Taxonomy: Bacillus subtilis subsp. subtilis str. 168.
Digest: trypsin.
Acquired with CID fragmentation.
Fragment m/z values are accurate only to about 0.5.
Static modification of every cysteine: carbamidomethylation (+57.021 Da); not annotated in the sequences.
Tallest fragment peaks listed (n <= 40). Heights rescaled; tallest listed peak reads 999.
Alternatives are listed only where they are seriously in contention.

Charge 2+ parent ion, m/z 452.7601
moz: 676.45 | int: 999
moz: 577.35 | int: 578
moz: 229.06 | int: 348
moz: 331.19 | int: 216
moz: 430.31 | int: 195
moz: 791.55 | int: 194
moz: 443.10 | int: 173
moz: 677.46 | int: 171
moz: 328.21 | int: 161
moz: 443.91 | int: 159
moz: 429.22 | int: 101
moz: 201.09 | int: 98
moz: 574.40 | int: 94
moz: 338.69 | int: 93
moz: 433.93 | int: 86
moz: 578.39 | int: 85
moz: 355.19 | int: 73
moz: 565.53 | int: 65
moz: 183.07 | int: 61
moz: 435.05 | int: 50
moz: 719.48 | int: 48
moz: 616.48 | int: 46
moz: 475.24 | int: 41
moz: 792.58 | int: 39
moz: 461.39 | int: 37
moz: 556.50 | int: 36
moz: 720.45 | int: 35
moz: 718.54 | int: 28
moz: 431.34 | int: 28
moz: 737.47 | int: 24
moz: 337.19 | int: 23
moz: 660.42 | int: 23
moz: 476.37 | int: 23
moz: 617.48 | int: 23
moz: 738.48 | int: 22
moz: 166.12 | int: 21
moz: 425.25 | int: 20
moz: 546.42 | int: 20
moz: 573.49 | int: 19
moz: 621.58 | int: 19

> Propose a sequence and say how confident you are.
IDVFVPSK
Confidence in the match: almost certain

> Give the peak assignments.
201.09 a(2)+; 229.06 b(2)+; 328.21 b(3)+; 331.19 y(3)+; 338.69 y(6)++; 430.31 y(4)+; 431.34 y(4)+ M+1; 475.24 b(4)+; 574.40 b(5)+; 577.35 y(5)+; 578.39 y(5)+ M+1; 676.45 y(6)+; 677.46 y(6)+ M+1; 791.55 y(7)+; 792.58 y(7)+ M+1

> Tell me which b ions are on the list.
b2, b3, b4 and b5.

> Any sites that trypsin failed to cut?
No, none.

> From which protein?
Cell wall-binding protein YocH (yocH, O34669), residues 263 to 270.